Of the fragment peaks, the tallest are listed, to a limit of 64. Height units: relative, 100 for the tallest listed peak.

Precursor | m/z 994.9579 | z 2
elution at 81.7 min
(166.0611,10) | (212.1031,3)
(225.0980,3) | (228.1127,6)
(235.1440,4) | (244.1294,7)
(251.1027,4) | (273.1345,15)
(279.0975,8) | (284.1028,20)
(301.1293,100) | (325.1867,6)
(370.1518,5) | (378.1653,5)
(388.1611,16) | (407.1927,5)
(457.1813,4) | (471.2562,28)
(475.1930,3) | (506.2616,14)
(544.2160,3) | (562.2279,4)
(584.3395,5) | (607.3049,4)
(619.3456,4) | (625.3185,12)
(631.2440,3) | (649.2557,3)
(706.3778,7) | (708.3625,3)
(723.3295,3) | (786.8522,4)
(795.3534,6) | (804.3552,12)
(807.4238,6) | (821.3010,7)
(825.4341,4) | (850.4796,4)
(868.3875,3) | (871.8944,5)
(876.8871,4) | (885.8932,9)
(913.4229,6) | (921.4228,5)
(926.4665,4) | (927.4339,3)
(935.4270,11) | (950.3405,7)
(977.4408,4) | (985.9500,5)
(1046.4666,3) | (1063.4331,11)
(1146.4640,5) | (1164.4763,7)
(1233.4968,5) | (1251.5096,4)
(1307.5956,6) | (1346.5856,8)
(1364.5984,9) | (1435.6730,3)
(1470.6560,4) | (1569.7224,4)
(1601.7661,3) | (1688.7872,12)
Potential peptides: {"YHSSSSGDELTSLKDYVT": "99%"}
Modifications: none
Precursor error: +0.1 ppm
Intensity explained: 70%
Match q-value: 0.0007
Order not shown by the fragments: G7-D8, K14-D15
What each peak is:
301.1293  b2
388.1611  b3
273.1345  a2
506.2616  internal KDYV
804.3552  b15^2+
625.3185  y5
1688.7872  y16
1063.4331  b10
935.4270  b17^2+
885.8932  b16^2+
1364.5984  b13
279.0975  internal DY
1346.5856  b13-H2O
244.1294  internal KD
821.3010  b8
950.3405  b9
1164.4763  b11
807.4238  y7-H2O
795.3534  b15-H2O^2+
913.4229  y17^2+
985.9500  parent-H2O^2+
1233.4968  b12-H2O
370.1518  b3-H2O
407.1927  internal KDY
378.1653  internal DYV
1146.4640  b11-H2O
1251.5096  b12
607.3049  y5-H2O
876.8871  b16-H2O^2+
825.4341  y7
457.1813  b4-H2O
251.1027  internal DY-CO
562.2279  b5
544.2160  b5-H2O
1601.7661  y15
225.0980  internal HS
631.2440  b6-H2O
649.2557  b6
475.1930  b4

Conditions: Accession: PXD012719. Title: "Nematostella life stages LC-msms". Sample organism: Nematostella vectensis. Proteins were subjected to digestion with trypsin. Instrument used: Q Exactive. Fragmentation used: HCD.